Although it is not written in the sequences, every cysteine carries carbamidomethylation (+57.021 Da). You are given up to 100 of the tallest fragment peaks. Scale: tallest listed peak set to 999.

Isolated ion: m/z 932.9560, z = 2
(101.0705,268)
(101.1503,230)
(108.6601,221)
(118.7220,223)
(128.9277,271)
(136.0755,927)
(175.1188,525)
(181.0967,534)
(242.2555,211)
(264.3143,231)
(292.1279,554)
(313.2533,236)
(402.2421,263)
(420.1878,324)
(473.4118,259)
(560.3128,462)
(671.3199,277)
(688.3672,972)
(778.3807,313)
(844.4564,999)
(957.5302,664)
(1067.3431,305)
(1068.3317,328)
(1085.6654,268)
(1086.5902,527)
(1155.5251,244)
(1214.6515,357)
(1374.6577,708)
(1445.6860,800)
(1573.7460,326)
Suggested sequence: YQQACQELGVQGTNIR
Match probability: 0.99
Also possible: nothing close
Modified residues: only the fixed ones
Calculated mass: 1863.8897 Da
Error: +4.1 ppm
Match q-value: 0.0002
Organism: Marchantia polymorpha
Precursor neutral mass: 1863.897 Da
Order not fixed by the main ion series: Y1-Q2, G9-V10, G12-T13, N14-I15
Fragment annotation: 175.12 is y1 | 402.24 is y3 | 560.31 is y5 | 688.37 is y6 | 844.46 is y8 | 957.53 is y9 | 1086.59 is y10 | 1214.65 is y11 | 1374.66 is y12 | 1445.69 is y13 | 1573.75 is y14 | 292.13 is b2 | 420.19 is b3 | 778.38 is y14-H2O 2+ | 101.07 is Q immonium | 136.08 is Y immonium

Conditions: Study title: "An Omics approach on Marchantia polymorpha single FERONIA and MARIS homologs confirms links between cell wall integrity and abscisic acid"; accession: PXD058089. The analysed material came from Marchantia polymorpha. Conditions of this sample: run type: fraction series; material: thallus with rhizoids; pooled conditions: Tak-1, Tak-2, Mpfer-1, Mpmri-1; extract: strong cation exchange fractionation; fraction: SCX fraction 6. The digestion used trypsin. Instrument used: Q Exactive Plus. Fragmentation used: HCD.